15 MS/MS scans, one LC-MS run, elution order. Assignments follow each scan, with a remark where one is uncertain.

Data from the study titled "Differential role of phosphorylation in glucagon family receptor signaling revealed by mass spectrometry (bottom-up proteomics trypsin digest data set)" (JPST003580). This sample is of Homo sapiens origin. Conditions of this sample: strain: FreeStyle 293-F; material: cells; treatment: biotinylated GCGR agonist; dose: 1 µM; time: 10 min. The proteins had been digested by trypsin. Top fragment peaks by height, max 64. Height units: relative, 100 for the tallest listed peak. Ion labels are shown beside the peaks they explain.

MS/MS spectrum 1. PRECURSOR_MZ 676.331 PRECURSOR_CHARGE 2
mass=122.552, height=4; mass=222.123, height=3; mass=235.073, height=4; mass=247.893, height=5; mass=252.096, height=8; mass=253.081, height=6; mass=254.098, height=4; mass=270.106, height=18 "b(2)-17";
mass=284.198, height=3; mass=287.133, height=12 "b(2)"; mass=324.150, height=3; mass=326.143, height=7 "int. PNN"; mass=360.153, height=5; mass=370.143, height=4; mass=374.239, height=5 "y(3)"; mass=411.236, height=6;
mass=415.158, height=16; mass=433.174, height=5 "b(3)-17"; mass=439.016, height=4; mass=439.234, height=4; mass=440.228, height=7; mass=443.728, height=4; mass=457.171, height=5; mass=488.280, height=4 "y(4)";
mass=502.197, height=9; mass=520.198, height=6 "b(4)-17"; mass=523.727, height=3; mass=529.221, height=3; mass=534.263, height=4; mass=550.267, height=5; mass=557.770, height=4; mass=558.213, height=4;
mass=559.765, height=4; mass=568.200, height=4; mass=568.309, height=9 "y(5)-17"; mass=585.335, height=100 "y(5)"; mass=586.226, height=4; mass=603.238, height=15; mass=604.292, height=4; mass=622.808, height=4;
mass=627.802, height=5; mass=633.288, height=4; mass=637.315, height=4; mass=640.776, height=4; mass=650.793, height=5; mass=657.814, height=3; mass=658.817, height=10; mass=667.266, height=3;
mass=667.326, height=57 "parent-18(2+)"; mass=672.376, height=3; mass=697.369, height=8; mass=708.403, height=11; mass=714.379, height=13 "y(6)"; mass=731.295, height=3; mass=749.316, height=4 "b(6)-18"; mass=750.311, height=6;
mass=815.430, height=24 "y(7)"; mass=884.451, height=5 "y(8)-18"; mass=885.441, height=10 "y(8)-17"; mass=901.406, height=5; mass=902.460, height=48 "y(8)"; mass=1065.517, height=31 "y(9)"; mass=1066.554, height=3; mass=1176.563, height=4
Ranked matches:
* [Carbamidomethyl]-QTYSTEPNNLK (0.70)

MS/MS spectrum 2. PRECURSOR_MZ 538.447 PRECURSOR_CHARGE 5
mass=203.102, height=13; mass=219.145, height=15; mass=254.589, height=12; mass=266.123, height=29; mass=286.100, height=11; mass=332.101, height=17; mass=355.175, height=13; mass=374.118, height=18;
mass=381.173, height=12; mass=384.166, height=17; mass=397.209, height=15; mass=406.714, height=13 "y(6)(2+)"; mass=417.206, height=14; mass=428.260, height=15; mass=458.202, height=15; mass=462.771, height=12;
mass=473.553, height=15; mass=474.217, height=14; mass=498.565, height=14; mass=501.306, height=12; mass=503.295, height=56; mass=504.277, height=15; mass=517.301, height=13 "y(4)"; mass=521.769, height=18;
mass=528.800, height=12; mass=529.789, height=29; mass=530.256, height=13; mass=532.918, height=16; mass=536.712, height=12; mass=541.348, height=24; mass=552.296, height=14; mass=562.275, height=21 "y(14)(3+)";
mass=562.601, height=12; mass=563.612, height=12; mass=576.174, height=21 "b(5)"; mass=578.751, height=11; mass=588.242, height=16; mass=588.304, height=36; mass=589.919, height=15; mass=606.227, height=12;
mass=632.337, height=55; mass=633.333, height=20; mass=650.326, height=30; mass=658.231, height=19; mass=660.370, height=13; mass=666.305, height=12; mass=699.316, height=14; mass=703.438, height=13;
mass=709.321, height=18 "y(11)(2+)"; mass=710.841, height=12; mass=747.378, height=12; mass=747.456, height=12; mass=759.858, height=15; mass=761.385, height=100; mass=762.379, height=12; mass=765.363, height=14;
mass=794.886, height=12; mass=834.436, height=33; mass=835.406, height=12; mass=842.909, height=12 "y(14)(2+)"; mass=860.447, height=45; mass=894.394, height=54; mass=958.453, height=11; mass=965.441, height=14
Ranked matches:
* DSEEDVVETPAVSHDEHTH[Carbamidomethyl]QEIK (0.10)
* DSEEDVVETPAVSHDEH[Carbamidomethyl]THQEIK (0.05)
* DSEEDVVETPAVSH[Carbamidomethyl]DEHTHQEIK (0.05)

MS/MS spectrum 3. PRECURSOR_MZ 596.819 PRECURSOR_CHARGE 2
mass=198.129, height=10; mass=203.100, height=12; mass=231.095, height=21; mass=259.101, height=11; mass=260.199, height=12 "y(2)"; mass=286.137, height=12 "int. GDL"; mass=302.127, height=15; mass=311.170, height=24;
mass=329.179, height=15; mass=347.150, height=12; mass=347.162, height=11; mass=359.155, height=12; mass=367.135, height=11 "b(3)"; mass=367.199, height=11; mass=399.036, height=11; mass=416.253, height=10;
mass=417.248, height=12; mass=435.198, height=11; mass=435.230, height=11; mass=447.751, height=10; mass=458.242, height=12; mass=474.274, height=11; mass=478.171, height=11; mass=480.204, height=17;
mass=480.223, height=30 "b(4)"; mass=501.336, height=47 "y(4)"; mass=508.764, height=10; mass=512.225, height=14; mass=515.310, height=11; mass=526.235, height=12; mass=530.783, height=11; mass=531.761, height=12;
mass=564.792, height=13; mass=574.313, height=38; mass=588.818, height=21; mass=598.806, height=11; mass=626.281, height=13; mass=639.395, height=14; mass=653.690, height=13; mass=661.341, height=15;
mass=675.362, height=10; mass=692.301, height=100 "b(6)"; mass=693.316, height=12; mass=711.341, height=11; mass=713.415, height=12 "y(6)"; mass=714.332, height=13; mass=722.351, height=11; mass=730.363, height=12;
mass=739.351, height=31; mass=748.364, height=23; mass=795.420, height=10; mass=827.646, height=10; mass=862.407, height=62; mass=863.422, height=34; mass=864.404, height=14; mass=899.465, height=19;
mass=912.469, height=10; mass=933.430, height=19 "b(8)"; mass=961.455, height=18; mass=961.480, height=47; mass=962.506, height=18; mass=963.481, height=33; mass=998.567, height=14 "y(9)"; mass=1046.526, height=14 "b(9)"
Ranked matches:
* [Carbamidomethyl]-HGDLPDIQIK (0.30)
* H[Carbamidomethyl]GDLPDIQIK (0.25)

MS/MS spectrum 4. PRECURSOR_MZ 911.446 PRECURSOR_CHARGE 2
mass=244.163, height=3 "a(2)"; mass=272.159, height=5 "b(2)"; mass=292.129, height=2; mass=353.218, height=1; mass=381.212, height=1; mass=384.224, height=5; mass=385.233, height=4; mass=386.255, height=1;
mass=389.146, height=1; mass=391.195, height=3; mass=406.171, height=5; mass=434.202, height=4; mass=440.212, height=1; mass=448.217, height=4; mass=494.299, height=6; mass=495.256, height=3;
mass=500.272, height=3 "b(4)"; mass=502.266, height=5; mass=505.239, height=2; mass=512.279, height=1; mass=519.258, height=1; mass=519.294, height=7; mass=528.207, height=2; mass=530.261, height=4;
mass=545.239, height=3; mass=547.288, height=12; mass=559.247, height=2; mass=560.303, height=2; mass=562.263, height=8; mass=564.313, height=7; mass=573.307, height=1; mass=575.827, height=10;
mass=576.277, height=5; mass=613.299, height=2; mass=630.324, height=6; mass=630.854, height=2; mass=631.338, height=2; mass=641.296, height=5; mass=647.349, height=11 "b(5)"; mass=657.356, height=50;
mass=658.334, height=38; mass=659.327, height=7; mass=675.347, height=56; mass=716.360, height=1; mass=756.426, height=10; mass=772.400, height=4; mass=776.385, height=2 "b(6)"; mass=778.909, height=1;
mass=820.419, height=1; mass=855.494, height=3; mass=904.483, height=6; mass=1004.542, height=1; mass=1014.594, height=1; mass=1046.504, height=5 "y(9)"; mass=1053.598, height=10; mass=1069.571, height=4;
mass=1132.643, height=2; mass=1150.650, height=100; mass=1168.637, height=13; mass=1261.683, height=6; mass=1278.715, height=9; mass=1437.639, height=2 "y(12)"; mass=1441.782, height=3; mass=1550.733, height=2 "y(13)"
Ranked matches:
* [Carbamidomethyl]-TIIDFEPNETTDLEK (0.30)

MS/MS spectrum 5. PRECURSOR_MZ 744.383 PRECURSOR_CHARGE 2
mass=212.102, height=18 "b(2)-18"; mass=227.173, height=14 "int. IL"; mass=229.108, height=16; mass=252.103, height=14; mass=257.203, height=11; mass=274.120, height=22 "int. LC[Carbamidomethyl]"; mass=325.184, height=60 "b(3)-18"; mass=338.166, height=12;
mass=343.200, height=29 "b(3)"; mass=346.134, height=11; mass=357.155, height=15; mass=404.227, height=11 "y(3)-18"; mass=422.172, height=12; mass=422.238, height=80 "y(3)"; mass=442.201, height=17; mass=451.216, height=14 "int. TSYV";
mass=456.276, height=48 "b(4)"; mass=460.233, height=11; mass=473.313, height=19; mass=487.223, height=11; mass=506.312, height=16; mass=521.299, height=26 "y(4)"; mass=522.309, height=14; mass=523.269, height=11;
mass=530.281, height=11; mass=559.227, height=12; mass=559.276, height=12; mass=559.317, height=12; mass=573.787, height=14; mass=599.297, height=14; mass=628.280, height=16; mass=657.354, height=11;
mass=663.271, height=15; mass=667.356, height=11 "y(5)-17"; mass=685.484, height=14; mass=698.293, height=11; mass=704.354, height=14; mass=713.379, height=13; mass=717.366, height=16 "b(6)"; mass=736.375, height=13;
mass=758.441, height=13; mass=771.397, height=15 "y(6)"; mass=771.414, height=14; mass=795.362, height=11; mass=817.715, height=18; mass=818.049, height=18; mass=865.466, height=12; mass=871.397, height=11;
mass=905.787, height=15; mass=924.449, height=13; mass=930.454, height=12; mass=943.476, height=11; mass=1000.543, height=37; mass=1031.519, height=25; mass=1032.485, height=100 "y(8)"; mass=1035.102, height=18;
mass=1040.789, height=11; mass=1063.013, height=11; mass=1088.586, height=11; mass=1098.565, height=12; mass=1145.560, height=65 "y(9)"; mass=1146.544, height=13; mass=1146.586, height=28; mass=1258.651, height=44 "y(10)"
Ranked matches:
* [Carbamidomethyl]-ATILC[Carbamidomethyl]TSYVQFK (0.75)

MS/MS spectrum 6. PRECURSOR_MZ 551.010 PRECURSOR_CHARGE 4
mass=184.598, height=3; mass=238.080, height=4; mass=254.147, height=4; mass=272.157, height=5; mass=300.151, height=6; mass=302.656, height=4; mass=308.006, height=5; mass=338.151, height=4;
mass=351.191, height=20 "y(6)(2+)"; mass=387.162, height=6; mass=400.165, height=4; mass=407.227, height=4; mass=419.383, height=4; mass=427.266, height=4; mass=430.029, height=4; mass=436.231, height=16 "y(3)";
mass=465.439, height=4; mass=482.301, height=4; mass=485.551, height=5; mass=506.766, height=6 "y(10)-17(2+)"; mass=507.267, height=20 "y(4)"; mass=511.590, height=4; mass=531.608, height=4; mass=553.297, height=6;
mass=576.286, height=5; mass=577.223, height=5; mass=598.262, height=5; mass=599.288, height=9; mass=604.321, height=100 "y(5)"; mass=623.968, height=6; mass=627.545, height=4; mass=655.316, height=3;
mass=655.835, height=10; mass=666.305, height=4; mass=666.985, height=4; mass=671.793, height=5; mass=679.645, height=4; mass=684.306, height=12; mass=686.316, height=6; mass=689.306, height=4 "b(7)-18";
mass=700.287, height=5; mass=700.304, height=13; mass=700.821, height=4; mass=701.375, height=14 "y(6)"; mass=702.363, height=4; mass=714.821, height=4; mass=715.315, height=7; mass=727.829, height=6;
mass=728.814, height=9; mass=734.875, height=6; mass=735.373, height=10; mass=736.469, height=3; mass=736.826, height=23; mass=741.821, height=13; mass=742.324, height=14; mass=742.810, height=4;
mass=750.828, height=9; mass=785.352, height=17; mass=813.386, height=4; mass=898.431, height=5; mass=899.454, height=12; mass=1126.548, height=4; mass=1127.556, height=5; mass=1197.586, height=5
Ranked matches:
* FGQAATMEGIGAIGGTPPAFNR plus a calcium ion in place of two protons (+37.947 Da), site not determined (0.40)

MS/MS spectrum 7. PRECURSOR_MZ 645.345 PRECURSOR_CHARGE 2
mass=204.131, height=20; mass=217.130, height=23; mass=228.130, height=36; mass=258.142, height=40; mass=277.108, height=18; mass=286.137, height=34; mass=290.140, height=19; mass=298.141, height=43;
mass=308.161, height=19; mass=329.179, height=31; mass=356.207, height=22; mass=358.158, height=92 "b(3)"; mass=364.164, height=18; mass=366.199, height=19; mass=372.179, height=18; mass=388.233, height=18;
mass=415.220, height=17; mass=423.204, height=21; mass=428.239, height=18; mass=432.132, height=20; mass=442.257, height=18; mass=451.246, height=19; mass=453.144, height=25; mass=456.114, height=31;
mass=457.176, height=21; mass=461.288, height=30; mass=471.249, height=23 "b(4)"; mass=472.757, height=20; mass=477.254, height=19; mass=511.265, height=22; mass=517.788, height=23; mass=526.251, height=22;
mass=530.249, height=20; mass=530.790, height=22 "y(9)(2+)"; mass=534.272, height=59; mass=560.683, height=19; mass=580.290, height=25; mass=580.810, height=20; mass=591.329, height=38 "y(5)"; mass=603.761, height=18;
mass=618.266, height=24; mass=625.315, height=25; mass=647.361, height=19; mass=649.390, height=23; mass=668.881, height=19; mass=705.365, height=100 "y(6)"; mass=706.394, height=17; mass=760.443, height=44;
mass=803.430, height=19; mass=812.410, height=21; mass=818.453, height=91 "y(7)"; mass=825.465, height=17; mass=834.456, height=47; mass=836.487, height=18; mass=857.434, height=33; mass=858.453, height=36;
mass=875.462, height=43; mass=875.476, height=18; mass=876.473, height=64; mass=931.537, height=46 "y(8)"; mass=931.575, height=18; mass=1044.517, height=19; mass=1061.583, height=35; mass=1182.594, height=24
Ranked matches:
* VEEILNMLTAR with an M+1 precursor (0.45)

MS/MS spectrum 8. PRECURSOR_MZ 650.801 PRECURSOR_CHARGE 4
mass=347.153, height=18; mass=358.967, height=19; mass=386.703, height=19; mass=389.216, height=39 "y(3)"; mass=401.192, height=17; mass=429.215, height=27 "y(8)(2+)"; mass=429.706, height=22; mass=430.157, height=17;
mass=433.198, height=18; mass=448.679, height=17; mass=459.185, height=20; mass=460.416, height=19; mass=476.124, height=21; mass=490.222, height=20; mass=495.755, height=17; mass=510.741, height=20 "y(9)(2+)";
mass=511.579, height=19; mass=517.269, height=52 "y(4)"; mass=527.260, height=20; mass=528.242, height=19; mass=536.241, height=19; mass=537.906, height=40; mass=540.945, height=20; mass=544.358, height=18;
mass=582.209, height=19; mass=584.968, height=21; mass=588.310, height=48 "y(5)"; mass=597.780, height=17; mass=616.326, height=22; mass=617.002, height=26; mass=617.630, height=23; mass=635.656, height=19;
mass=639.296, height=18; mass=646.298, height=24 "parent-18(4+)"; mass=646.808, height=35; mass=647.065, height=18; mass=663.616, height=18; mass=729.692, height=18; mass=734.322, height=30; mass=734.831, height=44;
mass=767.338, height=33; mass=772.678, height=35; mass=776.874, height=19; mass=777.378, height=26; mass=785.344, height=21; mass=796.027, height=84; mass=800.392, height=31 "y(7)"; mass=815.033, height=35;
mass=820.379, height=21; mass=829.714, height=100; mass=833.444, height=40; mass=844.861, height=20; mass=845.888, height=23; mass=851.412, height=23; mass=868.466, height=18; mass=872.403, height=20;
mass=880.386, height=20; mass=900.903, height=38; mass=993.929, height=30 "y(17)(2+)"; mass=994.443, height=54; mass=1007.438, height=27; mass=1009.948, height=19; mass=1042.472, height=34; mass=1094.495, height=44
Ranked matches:
* ITAQSIEELC[Carbamidomethyl]AVNLYGPDAQVDR plus a calcium ion in place of two protons (+37.947 Da), site not determined (0.40)

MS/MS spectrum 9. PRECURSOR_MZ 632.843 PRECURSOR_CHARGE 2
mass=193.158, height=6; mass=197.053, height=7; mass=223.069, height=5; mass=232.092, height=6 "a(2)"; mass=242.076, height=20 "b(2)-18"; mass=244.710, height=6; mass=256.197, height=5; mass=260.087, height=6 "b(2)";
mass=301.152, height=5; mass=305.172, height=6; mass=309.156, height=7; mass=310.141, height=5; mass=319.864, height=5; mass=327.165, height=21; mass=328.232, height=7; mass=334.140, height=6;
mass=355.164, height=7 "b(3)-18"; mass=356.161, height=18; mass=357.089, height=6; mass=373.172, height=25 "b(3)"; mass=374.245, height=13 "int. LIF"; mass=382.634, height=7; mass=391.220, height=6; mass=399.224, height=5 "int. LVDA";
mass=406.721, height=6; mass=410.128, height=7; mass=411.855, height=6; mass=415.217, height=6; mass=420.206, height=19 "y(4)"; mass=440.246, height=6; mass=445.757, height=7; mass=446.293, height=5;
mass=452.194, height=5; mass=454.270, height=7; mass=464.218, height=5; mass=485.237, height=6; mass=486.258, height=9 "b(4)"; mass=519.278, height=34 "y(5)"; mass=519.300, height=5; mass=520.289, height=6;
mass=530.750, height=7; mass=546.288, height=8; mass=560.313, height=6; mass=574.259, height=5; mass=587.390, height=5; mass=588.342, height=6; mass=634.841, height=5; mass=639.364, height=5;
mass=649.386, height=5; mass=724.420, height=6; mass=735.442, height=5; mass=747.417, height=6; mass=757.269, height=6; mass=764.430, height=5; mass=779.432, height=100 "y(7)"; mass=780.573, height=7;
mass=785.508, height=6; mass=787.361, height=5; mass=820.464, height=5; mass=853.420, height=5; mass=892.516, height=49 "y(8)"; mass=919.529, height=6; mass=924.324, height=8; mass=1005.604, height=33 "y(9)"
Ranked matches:
* [Carbamidomethyl]-DSLIFLVDASK (0.70)

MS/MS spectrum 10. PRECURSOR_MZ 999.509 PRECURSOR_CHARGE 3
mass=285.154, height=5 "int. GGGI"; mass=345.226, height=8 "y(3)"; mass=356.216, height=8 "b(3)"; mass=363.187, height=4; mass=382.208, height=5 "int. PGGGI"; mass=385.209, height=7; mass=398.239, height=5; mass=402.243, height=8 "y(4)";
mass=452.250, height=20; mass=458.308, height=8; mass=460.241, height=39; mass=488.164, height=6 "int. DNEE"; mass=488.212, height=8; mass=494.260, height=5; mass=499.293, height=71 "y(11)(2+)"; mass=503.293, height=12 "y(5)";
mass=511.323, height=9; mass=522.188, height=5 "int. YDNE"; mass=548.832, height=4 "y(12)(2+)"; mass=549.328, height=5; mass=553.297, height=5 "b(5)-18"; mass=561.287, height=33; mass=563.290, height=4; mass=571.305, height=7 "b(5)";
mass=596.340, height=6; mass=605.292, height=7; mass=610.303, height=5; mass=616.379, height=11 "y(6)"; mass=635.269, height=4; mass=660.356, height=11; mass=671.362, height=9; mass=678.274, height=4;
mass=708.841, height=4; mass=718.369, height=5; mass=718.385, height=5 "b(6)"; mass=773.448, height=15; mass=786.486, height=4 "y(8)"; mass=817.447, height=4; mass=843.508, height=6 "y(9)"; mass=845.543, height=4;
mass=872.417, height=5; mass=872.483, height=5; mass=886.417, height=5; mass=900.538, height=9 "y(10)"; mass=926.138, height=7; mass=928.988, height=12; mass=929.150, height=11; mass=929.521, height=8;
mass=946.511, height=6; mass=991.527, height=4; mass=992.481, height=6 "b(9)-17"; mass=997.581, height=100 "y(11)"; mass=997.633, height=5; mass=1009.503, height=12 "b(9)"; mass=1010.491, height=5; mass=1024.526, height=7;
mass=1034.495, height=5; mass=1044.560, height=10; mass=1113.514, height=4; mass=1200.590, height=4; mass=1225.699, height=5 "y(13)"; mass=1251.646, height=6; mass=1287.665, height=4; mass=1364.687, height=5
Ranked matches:
* LELSQFAGYQLYDNEEVPGGGIITGIGR (0.99)

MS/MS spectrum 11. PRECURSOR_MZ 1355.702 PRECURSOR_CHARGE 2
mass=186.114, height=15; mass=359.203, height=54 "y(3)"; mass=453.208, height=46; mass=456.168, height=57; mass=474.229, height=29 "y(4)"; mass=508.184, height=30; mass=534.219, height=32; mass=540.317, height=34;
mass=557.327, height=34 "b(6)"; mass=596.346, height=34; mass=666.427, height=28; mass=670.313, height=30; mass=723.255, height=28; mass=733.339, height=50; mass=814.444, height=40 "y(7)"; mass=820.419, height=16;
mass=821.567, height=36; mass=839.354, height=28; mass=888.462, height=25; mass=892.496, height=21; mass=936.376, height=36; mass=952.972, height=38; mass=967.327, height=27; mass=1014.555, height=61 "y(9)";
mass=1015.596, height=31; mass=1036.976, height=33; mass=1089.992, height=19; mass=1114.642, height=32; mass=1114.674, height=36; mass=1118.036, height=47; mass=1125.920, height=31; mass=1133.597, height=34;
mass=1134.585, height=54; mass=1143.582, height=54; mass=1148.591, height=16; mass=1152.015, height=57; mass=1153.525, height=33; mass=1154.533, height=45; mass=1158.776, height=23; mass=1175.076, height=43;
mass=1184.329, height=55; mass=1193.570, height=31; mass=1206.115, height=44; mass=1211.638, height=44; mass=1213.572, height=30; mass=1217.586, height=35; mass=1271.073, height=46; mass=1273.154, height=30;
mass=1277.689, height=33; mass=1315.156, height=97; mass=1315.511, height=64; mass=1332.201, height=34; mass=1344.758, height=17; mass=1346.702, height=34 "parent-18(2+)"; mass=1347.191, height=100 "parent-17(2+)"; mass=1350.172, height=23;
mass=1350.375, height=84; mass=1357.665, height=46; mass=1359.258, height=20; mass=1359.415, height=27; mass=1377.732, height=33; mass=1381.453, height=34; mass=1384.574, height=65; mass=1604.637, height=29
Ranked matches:
* GLTTLAGYQTLGEEYVSIIQVDPSR (0.60)
* SLYNLGGNKSISISVAAGGSRAGGFGGGR (0.05)

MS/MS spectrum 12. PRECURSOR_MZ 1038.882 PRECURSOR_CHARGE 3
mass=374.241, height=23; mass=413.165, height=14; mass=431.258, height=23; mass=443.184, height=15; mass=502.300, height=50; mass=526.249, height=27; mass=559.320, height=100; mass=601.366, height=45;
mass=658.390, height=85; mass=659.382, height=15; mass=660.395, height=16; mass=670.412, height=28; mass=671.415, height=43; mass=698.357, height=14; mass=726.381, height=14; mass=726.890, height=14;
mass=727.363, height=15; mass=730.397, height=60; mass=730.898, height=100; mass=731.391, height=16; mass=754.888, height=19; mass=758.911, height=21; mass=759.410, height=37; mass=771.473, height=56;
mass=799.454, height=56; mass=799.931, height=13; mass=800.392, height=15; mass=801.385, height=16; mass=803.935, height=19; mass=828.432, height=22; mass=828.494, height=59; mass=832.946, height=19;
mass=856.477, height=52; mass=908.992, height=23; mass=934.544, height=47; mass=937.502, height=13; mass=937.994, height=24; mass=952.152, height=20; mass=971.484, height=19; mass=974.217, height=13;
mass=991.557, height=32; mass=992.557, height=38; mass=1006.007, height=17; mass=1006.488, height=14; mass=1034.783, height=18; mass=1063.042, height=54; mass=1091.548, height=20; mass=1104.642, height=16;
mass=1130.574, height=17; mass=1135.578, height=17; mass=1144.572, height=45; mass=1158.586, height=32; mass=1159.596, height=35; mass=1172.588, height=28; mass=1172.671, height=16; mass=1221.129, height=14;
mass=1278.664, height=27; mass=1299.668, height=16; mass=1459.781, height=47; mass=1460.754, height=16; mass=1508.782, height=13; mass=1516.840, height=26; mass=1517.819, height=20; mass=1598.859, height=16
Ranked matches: none found

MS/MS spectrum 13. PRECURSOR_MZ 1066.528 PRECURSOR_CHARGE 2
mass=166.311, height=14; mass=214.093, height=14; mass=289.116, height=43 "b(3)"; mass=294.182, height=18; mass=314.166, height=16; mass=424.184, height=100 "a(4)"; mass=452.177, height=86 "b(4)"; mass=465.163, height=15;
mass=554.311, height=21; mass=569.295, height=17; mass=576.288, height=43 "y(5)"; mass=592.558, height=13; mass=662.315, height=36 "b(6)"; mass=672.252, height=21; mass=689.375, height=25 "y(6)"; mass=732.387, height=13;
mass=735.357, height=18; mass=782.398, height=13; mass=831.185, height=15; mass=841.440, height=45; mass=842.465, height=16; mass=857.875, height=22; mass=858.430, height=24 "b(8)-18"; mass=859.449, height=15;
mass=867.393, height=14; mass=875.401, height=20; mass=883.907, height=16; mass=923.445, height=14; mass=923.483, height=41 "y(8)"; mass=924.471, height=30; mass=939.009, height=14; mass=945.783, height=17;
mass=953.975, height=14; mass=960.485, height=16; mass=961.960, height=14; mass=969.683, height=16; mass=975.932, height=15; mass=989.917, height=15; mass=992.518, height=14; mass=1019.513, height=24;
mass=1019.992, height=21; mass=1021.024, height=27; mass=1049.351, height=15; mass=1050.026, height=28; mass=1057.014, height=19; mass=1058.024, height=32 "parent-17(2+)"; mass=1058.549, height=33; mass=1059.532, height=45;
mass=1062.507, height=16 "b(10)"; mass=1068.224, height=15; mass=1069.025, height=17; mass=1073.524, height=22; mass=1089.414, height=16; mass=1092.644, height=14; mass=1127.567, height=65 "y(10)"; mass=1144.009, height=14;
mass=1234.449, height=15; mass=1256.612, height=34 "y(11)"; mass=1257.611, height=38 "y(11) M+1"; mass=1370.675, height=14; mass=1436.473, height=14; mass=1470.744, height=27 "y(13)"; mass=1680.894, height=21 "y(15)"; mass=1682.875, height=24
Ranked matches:
* [Carbamidomethyl]-SSGYPLTIEGFAYLWSGAR (0.75)

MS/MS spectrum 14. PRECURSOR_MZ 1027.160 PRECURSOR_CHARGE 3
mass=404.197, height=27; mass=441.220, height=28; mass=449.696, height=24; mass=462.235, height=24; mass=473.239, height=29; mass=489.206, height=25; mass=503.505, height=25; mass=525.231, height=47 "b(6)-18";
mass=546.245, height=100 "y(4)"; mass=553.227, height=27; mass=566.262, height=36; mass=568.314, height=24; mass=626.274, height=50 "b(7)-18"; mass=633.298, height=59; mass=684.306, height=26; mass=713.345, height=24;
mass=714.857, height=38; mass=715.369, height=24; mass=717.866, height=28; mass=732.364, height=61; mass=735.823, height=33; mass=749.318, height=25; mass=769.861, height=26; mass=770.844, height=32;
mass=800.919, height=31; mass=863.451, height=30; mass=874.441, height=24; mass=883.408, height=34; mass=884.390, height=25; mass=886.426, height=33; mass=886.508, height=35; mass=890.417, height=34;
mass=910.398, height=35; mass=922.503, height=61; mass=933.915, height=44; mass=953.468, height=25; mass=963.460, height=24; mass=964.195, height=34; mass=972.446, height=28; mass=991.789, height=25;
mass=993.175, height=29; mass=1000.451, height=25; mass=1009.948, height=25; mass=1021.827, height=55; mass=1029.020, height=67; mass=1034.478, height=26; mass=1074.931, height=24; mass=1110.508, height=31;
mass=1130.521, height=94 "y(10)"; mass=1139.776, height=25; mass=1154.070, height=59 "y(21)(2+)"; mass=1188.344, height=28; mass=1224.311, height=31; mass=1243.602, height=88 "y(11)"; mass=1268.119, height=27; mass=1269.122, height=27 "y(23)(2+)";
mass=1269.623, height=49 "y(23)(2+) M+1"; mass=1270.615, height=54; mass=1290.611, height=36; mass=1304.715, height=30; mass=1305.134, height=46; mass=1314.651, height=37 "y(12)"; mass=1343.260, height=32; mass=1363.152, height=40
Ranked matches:
* GPSTEATEFTEGNFAILALGGGYLHWGHF (0.60)

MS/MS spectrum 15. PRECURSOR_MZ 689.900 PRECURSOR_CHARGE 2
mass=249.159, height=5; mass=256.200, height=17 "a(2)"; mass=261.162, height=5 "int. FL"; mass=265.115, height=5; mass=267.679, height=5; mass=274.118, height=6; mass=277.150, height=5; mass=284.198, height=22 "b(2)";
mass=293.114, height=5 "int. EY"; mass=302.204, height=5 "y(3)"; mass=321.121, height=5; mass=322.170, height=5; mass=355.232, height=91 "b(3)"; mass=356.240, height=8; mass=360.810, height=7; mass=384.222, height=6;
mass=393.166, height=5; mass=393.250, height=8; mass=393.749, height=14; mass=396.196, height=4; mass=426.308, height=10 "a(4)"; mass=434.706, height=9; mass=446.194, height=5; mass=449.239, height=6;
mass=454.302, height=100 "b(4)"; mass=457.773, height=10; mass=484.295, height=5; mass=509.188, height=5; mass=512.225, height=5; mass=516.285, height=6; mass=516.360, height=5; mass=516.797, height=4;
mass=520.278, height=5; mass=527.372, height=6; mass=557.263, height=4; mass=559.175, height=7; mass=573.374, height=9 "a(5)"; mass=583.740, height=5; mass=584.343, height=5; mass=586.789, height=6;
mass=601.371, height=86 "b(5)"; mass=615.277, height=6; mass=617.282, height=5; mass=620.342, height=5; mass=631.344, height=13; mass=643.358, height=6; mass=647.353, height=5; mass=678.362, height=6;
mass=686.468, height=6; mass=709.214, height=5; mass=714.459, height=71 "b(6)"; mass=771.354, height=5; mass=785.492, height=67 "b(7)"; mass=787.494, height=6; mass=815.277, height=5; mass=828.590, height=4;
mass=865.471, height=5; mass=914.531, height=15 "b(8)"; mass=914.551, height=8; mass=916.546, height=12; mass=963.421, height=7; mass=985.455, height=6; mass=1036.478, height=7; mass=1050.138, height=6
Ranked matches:
* [Carbamidomethyl]-ILAVFLAEYLGL (0.75)